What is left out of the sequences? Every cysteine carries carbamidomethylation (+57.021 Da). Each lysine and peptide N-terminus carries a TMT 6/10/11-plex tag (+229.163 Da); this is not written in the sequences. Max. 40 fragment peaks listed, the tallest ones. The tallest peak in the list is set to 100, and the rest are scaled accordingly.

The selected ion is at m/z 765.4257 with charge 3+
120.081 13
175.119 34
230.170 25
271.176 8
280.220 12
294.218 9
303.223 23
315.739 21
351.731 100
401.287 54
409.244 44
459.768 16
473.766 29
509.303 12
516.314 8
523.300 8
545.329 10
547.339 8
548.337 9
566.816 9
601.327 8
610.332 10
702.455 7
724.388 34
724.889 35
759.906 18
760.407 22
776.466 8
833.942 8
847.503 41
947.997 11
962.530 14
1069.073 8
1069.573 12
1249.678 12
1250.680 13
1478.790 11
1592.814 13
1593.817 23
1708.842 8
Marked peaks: 120.081 F immonium, 175.119 y1, 230.170 whole tag, 271.176 y2-NH3, 294.218 b1^2, 351.731 b2^2, 401.287 y3, 409.244 b3^2, 473.766 b4^2, 516.314 y4, 523.300 b5^2, 566.816 b6^2, 601.327 b7-H2O^2, 610.332 b7^2, 702.455 b2, 724.388 b9^2, 724.889 b9^2+i, 759.906 b10^2, 760.407 b10^2+i, 776.466 y6, 847.503 y7, 962.530 y8, 1249.678 y11, 1250.680 y11+i, 1592.814 y14, 1593.817 y14+i
Proposed sequence: KN(+0.98)DEVSSLDAFLDLIR
Certainty: near certain
Formula: C96[13C]8H170N22[15N]2O33 | Precursor mass error: -0.8 ppm | Intensity explained: 78% | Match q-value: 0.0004 | From protein: Excitatory amino acid transporter 2 (Slc1a2, P43006) | Residues: 158-173 | Organism: Mus musculus | Residues whose order the peaks leave open: F11-L12

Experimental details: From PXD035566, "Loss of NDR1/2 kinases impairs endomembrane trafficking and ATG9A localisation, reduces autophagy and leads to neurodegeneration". Organism: Mus musculus. Sample details: strain: C57BL/6J background; material: hippocampus; time: postnatal day 20; extract: total proteome (phospho-enrichment flow-through), high-pH reversed-phase fraction; tmt mix: 5 control and 5 Ndr1/2 double knockout hippocampi; fraction: high-pH fraction 4. Digestion: trypsin. Mass spectrometer Orbitrap Eclipse, fragmentation HCD.